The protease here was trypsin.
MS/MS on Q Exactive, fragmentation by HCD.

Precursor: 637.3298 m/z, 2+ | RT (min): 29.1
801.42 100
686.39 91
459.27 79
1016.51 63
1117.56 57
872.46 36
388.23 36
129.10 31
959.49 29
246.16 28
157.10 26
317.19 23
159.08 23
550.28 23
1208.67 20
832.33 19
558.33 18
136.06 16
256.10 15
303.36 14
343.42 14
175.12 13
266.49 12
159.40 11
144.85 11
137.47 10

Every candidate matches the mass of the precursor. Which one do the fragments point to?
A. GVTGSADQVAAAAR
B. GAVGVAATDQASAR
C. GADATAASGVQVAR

GVTGSADQVAAAAR, listed as A.

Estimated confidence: near certain, 99%
Fragment assignments:
| m/z | ion |
|---|---|
| 129.10 | a2+ |
| 157.10 | b2+ |
| 159.08 | int. TG |
| 175.12 | y1+ |
| 246.16 | y2+ |
| 317.19 | y3+ |
| 388.23 | y4+ |
| 459.27 | y5+ |
| 550.28 | y12-H2O++ |
| 558.33 | y6+ |
| 686.39 | y7+ |
| 801.42 | y8+ |
| 872.46 | y9+ |
| 959.49 | y10+ |
| 1016.51 | y11+ |
| 1117.56 | y12+ |